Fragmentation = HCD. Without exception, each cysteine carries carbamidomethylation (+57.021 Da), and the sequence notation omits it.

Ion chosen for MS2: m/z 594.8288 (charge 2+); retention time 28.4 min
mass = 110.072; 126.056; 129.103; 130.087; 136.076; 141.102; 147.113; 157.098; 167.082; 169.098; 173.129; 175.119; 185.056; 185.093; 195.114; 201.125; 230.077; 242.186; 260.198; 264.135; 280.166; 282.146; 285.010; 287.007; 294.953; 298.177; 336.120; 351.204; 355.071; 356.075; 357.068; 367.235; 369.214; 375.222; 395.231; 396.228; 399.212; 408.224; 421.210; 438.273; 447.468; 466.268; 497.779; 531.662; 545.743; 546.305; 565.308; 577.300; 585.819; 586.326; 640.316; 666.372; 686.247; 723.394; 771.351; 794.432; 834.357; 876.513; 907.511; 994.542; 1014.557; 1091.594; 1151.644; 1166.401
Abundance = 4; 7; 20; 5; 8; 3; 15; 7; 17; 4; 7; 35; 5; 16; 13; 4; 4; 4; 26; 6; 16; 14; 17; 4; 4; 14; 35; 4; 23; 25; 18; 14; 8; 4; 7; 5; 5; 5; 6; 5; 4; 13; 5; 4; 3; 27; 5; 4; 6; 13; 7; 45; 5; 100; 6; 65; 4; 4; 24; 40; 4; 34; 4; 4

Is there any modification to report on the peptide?
No, none.

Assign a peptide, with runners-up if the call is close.
PPSLAGPAVSHR (high)

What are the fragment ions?
imm H at 110.072; internal-PA-CO at 141.102; internal-PS-CO at 157.098; internal-PS-H2O at 167.082; internal-PA at 169.098; internal-SL-CO at 173.129; y1 at 175.119; internal-PS at 185.093; b2 at 195.114; internal-SL at 201.125; b3-H2O at 264.135; internal-PSL-H2O at 280.166; b3 at 282.146; internal-PSL at 298.177; a4 at 367.235; internal-PSLA at 369.214; b4 at 395.231; y3 at 399.212; a5 at 438.273; b5 at 466.268; y10 2+ at 497.779; y11 2+ at 546.305; y6 at 666.372; y7 at 723.394; y8 at 794.432; y9 at 907.511; y10 at 994.542; y11 at 1091.594